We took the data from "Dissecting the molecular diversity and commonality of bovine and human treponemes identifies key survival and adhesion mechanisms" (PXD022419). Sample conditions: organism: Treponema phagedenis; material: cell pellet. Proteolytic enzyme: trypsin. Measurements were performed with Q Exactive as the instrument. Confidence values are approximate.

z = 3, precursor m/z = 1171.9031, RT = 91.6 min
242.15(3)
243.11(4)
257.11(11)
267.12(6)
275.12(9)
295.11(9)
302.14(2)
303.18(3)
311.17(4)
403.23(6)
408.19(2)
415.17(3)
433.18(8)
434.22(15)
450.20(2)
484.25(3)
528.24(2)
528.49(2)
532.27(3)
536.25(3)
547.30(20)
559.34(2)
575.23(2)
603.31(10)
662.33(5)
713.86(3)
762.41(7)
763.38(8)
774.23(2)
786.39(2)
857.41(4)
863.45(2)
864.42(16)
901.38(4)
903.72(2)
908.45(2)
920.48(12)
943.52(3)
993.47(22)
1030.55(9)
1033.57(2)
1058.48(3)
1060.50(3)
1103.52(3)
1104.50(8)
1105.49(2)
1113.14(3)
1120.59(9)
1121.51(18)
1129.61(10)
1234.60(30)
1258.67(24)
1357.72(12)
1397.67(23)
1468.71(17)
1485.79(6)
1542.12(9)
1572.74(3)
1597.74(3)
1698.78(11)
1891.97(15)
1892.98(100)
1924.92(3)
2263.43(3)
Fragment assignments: 303.18 y2; 434.22 y3; 547.30 y4; 662.33 y5; 763.38 y6; 864.42 y7; 993.47 y8; 1121.51 y9; 1234.60 y10; 1397.67 y11; 1468.71 y12; 1597.74 y13; 1698.78 y14; 484.25 b5; 857.41 b9; 1058.48 b11; 1103.52 y9-H2O; 1104.50 y9-NH3; 302.14 internal-TEA
Suggested sequence: GLNQASTNASNGVNFIQVTEAYLQETTDIMQR [99%]
Mods: none
Chemical formula: C148H237N43O54S
Precursor error: +0.9 ppm
Cleavages seen: 16 of 31
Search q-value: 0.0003
Order taken from the database: G1-A5, S6-A9, S10-N11, G12-V18, Q31-R32